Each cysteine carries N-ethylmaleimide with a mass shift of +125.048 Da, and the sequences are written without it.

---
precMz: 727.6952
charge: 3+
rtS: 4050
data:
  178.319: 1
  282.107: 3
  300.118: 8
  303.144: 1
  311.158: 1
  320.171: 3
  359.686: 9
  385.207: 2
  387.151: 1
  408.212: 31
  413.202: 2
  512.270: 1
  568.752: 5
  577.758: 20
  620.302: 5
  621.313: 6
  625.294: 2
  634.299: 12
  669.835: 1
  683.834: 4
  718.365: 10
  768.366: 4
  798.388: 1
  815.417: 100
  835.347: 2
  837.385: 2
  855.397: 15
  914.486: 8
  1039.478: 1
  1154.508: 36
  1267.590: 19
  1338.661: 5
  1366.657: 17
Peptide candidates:
#1 YRPTSYSPSDIVPPPYWR [99%]
Molecular formula: C103H145N25O28; Cleavages seen: 9 of 17; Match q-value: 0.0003; Order not shown by the fragments: Y1-R2, P3-Y6, P8-S9, P15-R18
Ion assignments:
  621.31 y4+
  311.16 y4++
  718.37 y5+
  359.69 y5++
  815.42 y6+
  408.21 y6++
  914.49 y7+
  320.17 b2+
  768.37 b6+
  855.40 b7+
  1039.48 b9+
  1154.51 b10+
  577.76 b10++
  1267.59 b11+
  634.30 b11++
  1366.66 b12+
  683.83 b12++
  798.39 y6-NH3+
  303.14 b2-NH3+
  837.39 b7-H2O+
  568.75 b10-H2O++
  625.29 b11-H2O++
  1338.66 a12+
  282.11 int PSD-H2O
  300.12 int PSD
  387.15 int SPSD
  413.20 int PSDI
  512.27 int PSDIV

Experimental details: Species in the dataset: Yarrowia lipolytica and Rhodotorula toruloides. Sample details: strain: IFO0880; material: cells; method: label-free data-dependent acquisition, Orbitrap Fusion Lumos. The peptides come from proteins digested with trypsin. Peptides were fragmented with HCD.